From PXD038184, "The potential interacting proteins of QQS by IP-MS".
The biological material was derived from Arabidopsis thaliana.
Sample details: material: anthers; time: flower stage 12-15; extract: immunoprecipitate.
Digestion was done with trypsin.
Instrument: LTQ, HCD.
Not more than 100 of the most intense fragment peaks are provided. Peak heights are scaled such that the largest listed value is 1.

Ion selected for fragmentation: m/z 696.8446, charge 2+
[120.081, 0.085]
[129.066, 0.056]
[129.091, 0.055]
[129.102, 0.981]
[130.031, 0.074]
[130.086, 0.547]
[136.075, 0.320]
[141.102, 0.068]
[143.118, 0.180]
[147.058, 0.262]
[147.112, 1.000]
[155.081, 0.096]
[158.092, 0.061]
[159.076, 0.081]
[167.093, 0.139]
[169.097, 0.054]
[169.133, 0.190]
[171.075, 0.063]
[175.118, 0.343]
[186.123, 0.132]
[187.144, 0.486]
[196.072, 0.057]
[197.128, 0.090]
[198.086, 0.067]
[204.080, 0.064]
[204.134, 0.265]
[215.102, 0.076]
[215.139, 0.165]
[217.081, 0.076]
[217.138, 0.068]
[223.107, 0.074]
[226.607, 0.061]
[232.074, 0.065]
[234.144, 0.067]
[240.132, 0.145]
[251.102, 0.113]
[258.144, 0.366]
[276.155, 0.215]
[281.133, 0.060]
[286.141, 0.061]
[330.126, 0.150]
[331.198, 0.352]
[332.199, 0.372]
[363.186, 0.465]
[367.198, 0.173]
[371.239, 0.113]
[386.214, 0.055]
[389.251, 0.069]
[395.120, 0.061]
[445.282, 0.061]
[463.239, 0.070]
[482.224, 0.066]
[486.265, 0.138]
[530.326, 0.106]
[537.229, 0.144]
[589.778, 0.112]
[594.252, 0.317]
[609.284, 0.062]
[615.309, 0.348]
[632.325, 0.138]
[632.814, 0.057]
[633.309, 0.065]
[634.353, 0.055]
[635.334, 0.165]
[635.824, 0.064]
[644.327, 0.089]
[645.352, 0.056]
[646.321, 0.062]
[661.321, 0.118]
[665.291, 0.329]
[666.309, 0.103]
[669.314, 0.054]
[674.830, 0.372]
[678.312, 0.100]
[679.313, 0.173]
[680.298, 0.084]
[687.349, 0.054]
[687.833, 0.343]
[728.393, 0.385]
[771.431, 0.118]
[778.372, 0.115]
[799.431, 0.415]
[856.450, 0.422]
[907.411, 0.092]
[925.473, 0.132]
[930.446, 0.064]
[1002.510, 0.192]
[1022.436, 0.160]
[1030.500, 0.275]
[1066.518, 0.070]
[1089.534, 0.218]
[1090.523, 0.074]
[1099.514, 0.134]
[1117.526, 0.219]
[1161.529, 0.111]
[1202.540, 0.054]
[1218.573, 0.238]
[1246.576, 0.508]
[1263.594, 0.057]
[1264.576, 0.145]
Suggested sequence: TIRDEIAGC[Propionamide]SEK (0.90)
Modifications: propionamide on C9; Formula: C56H97N17O22S; Monoisotopic mass: 1391.6715 Da; Mass error: +2.3 ppm; Backbone bonds with an ion: 11 of 11; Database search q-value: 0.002; Observed mass: 1391.675 Da; Residues the ladder does not order: none
Peak annotations: 147.11 (y1) | 276.16 (y2) | 363.19 (y3) | 537.23 (y4) | 594.25 (y5) | 665.29 (y6) | 778.37 (y7) | 907.41 (y8) | 1022.44 (y9) | 589.78 (y10^2+) | 646.32 (y11^2+) | 215.14 (b2) | 371.24 (b3) | 486.27 (b4) | 615.31 (b5) | 728.39 (b6) | 799.43 (b7) | 856.45 (b8) | 1030.50 (b9) | 1117.53 (b10) | 1246.58 (b11) | 129.10 (y1-H2O) | 130.09 (y1-NH3) | 258.14 (y2-H2O) | 1161.53 (y10-NH3) | 197.13 (b2-H2O) | 1099.51 (b10-H2O) | 187.14 (a2) | 771.43 (a7) | 1089.53 (a10) | 1218.57 (a11) | 687.83 (prec-H2O^2+) | 129.07 (internal AG) | 204.08 (internal GC[Propionamide]-CO) | 217.08 (internal SE) | 232.07 (internal GC[Propionamide])